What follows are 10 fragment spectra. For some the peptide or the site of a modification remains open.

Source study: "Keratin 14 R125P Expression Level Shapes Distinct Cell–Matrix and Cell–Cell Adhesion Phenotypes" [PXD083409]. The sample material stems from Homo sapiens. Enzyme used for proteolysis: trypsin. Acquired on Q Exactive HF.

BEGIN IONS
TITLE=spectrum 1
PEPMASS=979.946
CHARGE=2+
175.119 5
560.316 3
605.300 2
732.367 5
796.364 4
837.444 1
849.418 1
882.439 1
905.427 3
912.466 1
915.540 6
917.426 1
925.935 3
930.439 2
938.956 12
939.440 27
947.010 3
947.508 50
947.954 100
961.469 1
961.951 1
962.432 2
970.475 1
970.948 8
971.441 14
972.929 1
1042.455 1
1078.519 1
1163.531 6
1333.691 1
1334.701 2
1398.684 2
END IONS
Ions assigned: none made
Plausible peptides: none found
Neutral mass: 1957.877 Da

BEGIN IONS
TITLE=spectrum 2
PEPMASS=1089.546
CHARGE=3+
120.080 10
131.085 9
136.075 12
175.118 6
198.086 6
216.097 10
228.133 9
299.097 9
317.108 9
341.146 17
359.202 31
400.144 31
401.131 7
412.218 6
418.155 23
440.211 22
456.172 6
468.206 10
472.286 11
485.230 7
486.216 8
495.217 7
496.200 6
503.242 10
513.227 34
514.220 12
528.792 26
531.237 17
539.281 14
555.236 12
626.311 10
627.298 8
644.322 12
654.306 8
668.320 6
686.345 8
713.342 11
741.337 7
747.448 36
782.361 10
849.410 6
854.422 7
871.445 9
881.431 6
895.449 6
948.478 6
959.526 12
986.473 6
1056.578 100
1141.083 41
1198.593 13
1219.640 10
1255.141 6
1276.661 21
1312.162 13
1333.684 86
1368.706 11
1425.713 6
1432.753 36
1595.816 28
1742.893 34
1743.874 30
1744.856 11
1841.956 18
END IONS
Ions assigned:
- y1 +R, 175.118
- y3 +PS, 359.202
- y4 +L, 472.286
- y6 +FK, 747.448
- y8 +PD, 959.526
- y9 +P, 1056.578
- y9++, 528.792
- y10 +Y, 1219.640
- y11 +G, 1276.661
- y12 +G, 1333.684
- y13 +V, 1432.753
- y14 +Y, 1595.816
- y15 +F, 1742.893
- y16 +V, 1841.956
- y20++, 1141.083
- y21++ +D, 1198.593
- y22++ +L, 1255.141
- y23++ +N, 1312.162
- y24++ +L, 1368.706
- b3 +NSN[Deamidated], 317.108
- b4 +T, 418.155
- b5 +L, 531.237
- b6 +L, 644.322
- b8 +NL, 871.445
- b9 +D, 986.473
- y4-NH3++, 228.133
- b3-H2O, 299.097
- b4-H2O, 400.144
- b4-NH3, 401.131
- b5-H2O, 513.227
- b6-H2O, 626.311
- b6-NH3, 627.298
- b7-NH3, 741.337
- b8-NH3, 854.422
- a5, 503.242
- internal-PEN, 341.146
- internal-NLDP, 440.211
- internal-DPEN, 456.172
- internal-PENVV, 539.281
- internal-PENVVF, 686.345
- imm F, 120.080
- imm Y, 136.075
Plausible peptides: {"NSN[Deamidated]TLLNLDPENVVFYVGGYPPDFKLPSR": "fair", "N[Deamidated]SNTLLNLDPENVVFYVGGYPPDFKLPSR": "speculative"}
Positional isomers that this scan does not fully resolve.
Protein: Laminin subunit alpha-3 (LAMA3, Q16787); Neutral mass: 3265.616 Da

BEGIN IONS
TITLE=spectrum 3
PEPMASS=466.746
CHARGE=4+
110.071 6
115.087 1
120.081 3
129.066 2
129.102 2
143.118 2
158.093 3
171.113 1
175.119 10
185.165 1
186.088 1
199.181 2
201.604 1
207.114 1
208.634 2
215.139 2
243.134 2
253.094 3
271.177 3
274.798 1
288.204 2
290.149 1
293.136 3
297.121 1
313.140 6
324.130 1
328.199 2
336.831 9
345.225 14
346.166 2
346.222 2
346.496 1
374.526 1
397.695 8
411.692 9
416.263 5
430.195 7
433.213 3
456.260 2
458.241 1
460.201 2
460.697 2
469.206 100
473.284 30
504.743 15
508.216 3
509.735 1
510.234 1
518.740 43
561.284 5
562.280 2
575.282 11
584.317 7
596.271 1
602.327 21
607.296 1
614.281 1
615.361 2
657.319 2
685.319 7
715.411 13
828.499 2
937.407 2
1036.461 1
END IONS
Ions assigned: none made
Plausible peptides: no confident match
Neutral mass: 1862.955 Da

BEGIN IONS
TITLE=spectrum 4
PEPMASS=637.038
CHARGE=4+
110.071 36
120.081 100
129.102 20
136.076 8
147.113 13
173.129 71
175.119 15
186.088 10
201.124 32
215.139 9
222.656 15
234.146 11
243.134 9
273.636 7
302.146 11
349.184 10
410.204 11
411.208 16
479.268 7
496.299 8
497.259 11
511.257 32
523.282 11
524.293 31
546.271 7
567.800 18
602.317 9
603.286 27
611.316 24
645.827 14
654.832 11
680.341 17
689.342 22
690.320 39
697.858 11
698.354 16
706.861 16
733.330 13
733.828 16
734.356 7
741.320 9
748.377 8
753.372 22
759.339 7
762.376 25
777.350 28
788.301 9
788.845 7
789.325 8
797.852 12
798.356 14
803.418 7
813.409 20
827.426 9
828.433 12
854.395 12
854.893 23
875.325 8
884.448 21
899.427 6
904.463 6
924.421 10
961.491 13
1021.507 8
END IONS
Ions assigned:
- y1 +R, 175.119
- y3 +SS, 349.184
- y7, 788.301
- y8 +S, 875.325
- b7, 813.409
- b8 +A, 884.448
- b9 +H, 1021.507
- b9++, 511.257
- b10++ +L, 567.800
- b11++ +S, 611.316
- b12++ +S, 654.832
- b13++ +S, 698.354
- b14++ +Q, 762.376
- y5-H3PO4++, 273.636
- y6-H3PO4, 603.286
- y6-H3PO4++, 302.146
- y7-H3PO4, 690.320
- y8-H3PO4, 777.350
- y9-H3PO4, 924.421
- b12-H2O++, 645.827
- b13-H2O++, 689.342
- b14-H2O++, 753.372
- internal-LS-CO, 173.129
- internal-LS, 201.124
- internal-LE-CO, 215.139
- internal-LE, 243.134
- imm H, 110.071
- imm F, 120.081
Plausible peptides: {"RLLEGEDAHLSSSQFSSGS[Phospho]QSSR": "good"}
PTMs: phosphorylation on S19; Theoretical neutral mass: 2544.1242 Da; Protein: Keratin, type I cytoskeletal 14 (KRT14, P02533); Neutral mass: 2544.123 Da

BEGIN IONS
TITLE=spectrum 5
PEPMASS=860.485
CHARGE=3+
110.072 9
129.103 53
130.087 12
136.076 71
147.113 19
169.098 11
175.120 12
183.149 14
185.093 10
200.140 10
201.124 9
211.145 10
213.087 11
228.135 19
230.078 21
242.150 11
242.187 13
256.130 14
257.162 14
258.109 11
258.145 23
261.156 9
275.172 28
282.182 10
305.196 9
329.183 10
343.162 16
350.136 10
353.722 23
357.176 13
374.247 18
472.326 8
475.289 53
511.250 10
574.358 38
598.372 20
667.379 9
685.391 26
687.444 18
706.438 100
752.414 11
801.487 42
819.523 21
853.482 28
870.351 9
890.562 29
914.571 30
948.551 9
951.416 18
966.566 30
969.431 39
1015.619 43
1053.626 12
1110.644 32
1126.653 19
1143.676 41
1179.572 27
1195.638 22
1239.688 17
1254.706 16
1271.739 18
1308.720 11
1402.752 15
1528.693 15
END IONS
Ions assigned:
- y1 +K, 147.113
- y2 +Q, 275.172
- y4 +TV, 475.289
- y5 +V, 574.358
- y6 +I, 687.444
- y7 +N, 801.487
- y8 +L, 914.571
- y9 +T, 1015.619
- y10 +Q, 1143.676
- y11 +Q, 1271.739
- b2 +LK, 242.187
- b6, 685.391
- b8 +PA, 853.482
- b9 +L, 966.566
- b11 +NN[Deamidated], 1195.638
- b12 +L, 1308.720
- y1-H2O, 129.103
- y1-NH3, 130.087
- y2-H2O, 257.162
- y2-NH3, 258.145
- y10-NH3, 1126.653
- y11-NH3, 1254.706
- b6-H2O, 667.379
- b9-H2O, 948.551
- internal-PA, 169.098
- internal-SP, 185.093
- internal-LN-CO, 200.140
- internal-VT, 201.124
- internal-LN, 228.135
- internal-NN[Deamidated], 230.078
- internal-LQ, 242.150
- internal-SPA, 256.130
- internal-QE, 258.109
- internal-PAL, 282.182
- internal-TLN, 329.183
- internal-LNN[Deamidated], 343.162
- internal-QEV, 357.176
- internal-PALNN[Deamidated], 511.250
Plausible peptides: {"LKQEVSPALNN[Deamidated]LQQTLNIVTVQK": "tentative", "LKQEVSPALN[Deamidated]NLQQTLNIVTVQK": "tentative"}
Positional isomers that this scan does not fully resolve.
Protein: Laminin subunit alpha-3 (LAMA3, Q16787); Neutral mass: 2578.433 Da

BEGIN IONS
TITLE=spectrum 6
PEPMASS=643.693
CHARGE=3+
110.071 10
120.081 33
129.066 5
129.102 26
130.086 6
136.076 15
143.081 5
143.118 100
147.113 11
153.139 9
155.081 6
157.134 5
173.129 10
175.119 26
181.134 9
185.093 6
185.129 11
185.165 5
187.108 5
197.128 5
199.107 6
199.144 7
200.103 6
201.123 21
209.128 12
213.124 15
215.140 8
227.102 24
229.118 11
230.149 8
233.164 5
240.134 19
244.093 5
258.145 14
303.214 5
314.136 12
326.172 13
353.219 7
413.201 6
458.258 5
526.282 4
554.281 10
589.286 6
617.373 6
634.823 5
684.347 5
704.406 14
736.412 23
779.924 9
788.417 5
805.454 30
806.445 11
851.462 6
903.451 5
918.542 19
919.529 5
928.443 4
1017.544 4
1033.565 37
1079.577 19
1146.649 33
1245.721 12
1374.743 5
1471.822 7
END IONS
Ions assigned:
- y1 +R, 175.119
- y2 +K, 303.214
- y5 +NSL, 617.373
- y6 +S, 704.406
- y7 +T, 805.454
- y8 +L, 918.542
- y9 +D, 1033.565
- y10 +L, 1146.649
- y11 +V, 1245.721
- y12 +E, 1374.743
- y13 +P, 1471.822
- y13++, 736.412
- y14++ +S, 779.924
- b2 +[Carbamidomethyl]-LS, 258.145
- b4 +LS, 458.258
- y7-NH3, 788.417
- b2-H2O, 240.134
- b3-H2O, 353.219
- a1, 143.118
- a2, 230.149
- internal-SL-CO, 173.129
- internal-SP, 185.093
- internal-LT-H2O, 197.128
- internal-PE-CO, 199.107
- internal-SL, 201.123
- internal-LT, 215.140
- internal-PE, 227.102
- internal-EV, 229.118
- internal-SPE, 314.136
- internal-PEV, 326.172
- internal-SPEV, 413.201
- internal-PEVLD, 554.281
Plausible peptides: {"[Carbamidomethyl]-LSLSPEVLDLTSNSLKR": "fair"}
Neutral mass: 1928.057 Da

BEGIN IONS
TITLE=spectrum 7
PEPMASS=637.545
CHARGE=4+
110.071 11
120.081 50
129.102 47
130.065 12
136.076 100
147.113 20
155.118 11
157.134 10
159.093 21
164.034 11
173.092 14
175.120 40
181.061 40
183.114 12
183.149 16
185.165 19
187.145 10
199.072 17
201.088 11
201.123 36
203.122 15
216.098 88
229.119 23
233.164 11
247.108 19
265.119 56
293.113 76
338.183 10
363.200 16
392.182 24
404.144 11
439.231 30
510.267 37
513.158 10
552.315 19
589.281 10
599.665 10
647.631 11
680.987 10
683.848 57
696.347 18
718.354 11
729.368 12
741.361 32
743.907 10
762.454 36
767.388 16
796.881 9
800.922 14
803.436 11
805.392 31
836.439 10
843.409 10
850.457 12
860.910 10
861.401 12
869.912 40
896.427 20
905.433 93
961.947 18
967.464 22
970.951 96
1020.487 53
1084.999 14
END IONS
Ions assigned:
- y1 +R, 175.120
- y3 +TS, 363.200
- y4 +F, 510.267
- y5 +W, 696.347
- y6 +A, 767.388
- y7 +E, 896.427
- y8 +A, 967.464
- y11++ +RKD, 683.848
- y12++ +N[Deamidated], 741.361
- y13++ +Q, 805.392
- y14++ +E, 869.912
- y15++ +A, 905.433
- y16++ +M, 970.951
- y16+++, 647.631
- y17++ +V, 1020.487
- y18++ +E, 1084.999
- b2 +SQ, 216.098
- y13-NH3++, 796.881
- y14-H2O++, 860.910
- y14-NH3++, 861.401
- y16-H2O++, 961.947
- b2-NH3, 199.072
- internal-AE-CO, 173.092
- internal-AE, 201.088
- internal-EV-CO, 201.123
- internal-EV, 229.119
- internal-YE-CO, 265.119
- internal-YE, 293.113
- internal-YEV, 392.182
- imm F, 120.081
- imm Y, 136.076
- imm W, 159.093
Plausible peptides: {"SQYEVMAEQN[Deamidated]RKDAEAWFTSR": "good"}
PTMs: deamidation on N10; Theoretical neutral mass: 2546.1496 Da; Protein: Keratin, type I cytoskeletal 19 (KRT19, P08727); Neutral mass: 2546.151 Da

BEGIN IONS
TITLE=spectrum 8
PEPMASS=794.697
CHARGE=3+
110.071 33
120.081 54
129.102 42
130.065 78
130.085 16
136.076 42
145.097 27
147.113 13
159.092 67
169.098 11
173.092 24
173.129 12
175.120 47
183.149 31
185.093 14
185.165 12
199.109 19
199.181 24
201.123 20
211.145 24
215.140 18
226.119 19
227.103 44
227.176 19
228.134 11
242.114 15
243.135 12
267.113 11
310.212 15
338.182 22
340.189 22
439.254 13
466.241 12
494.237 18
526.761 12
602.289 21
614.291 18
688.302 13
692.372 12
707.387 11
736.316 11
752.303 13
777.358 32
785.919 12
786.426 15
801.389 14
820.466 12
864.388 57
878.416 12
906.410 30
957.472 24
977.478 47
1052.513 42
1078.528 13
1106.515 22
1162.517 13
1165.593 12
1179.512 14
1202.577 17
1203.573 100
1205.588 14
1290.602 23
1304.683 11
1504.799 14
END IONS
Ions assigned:
- y1 +R, 175.120
- y2 +Y, 338.182
- y4 +FE, 614.291
- y5 +Y, 777.358
- y6 +S, 864.388
- y7 +L, 977.478
- y8 +Q[Deamidated], 1106.515
- y9 +P, 1203.573
- y9++, 602.289
- y10 +S, 1290.602
- b2 +LN, 228.134
- b4 +EH, 494.237
- b8, 906.410
- b10 +WS, 1179.512
- a4, 466.241
- a8, 878.416
- internal-LS-CO, 173.129
- internal-PS, 185.093
- internal-PQ[Deamidated]-CO, 199.109
- internal-LS, 201.123
- internal-Q[Deamidated]L-CO, 215.140
- internal-PQ[Deamidated], 227.103
- internal-Q[Deamidated]L, 243.135
- internal-PQ[Deamidated]L, 340.189
- imm H, 110.071
- imm F, 120.081
- imm Y, 136.076
- imm W, 159.092
Plausible peptides: {"LNEHPSNNWSPQ[Deamidated]LSYFEYR": "firm"}
PTMs: deamidation on Q12; Theoretical neutral mass: 2381.0713 Da; Protein: Laminin subunit gamma-2 (LAMC2, Q13753); Neutral mass: 2381.069 Da

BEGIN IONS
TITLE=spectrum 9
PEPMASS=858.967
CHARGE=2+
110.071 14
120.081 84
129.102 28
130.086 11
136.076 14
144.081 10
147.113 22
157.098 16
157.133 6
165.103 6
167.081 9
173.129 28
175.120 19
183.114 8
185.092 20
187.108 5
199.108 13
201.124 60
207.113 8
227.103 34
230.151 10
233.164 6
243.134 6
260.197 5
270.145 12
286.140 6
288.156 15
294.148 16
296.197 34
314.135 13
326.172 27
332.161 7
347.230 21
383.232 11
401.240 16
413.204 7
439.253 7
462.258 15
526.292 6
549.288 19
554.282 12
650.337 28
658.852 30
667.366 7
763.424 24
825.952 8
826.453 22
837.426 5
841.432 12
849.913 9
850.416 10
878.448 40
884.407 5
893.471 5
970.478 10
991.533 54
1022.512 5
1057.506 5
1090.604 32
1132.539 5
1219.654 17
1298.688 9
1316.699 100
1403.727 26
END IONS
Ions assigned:
- y1 +K, 147.113
- y2 +L, 260.197
- y3 +S, 347.230
- y4 +N[Deamidated], 462.258
- y5 +S, 549.288
- y6 +T, 650.337
- y7 +L, 763.424
- y8 +D, 878.448
- y9 +L, 991.533
- y10 +V, 1090.604
- y11 +E, 1219.654
- y12 +P, 1316.699
- y12++, 658.852
- y13 +S, 1403.727
- b2 +LS, 201.124
- b4 +LS, 401.240
- y1-H2O, 129.102
- y1-NH3, 130.086
- y12-H2O, 1298.688
- b2-H2O, 183.114
- b3-H2O, 296.197
- b4-H2O, 383.232
- a2, 173.129
- internal-SP-CO, 157.098
- internal-SP-H2O, 167.081
- internal-SP, 185.092
- internal-PE-CO, 199.108
- internal-PE, 227.103
- internal-SLS-H2O, 270.145
- internal-SLS, 288.156
- internal-SPE, 314.135
- internal-PEV, 326.172
- internal-SPEV, 413.204
- internal-PEVL, 439.253
- internal-PEVLD, 554.282
- internal-PEVLDL, 667.366
Plausible peptides: {"LSLSPEVLDLTSN[Deamidated]SLK": "firm"}
PTMs: deamidation on N13; Theoretical neutral mass: 1715.9193 Da; Protein: Laminin subunit alpha-3 (LAMA3, Q16787); Neutral mass: 1715.919 Da

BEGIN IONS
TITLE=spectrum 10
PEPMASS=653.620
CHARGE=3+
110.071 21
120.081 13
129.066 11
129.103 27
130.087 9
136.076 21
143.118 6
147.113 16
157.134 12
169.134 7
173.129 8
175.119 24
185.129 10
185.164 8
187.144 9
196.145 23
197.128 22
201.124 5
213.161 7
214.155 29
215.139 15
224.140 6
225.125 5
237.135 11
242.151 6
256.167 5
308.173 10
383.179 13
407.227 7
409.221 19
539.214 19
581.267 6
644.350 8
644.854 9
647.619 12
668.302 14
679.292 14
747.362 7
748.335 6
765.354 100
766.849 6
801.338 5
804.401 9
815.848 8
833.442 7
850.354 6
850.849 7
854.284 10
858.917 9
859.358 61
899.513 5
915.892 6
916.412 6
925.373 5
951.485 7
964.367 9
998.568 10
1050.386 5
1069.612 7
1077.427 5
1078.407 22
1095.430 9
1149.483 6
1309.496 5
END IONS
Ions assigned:
- y1 +R, 175.119
- y3 +FS, 409.221
- y5 +GD, 581.267
- y6 +S, 668.302
- y7 +P, 765.354
- y7++, 383.179
- y13++, 679.292
- y16++ +GTD, 815.848
- y17++ +S, 859.358
- y18++ +I, 915.892
- b2 +QI, 242.151
- b11, 1095.430
- y7-NH3, 748.335
- y17-H2O++, 850.354
- y17-NH3++, 850.849
- b2-H2O, 224.140
- b2-NH3, 225.125
- b10-NH3, 964.367
- b11-H2O, 1077.427
- b11-NH3, 1078.407
- a2, 214.155
- prec-H2O+++, 647.619
- internal-VP-CO, 169.134
- internal-IS-CO, 173.129
- internal-VP, 197.128
- internal-IS, 201.124
- imm F, 120.081
Plausible peptides: {"QISGTDGEGNNVPSGDFSR + a sodium ion in place of a proton (+21.982 Da) (site open)": "good"}
Protein: Laminin subunit alpha-3 (LAMA3, Q16787); Neutral mass: 1957.838 Da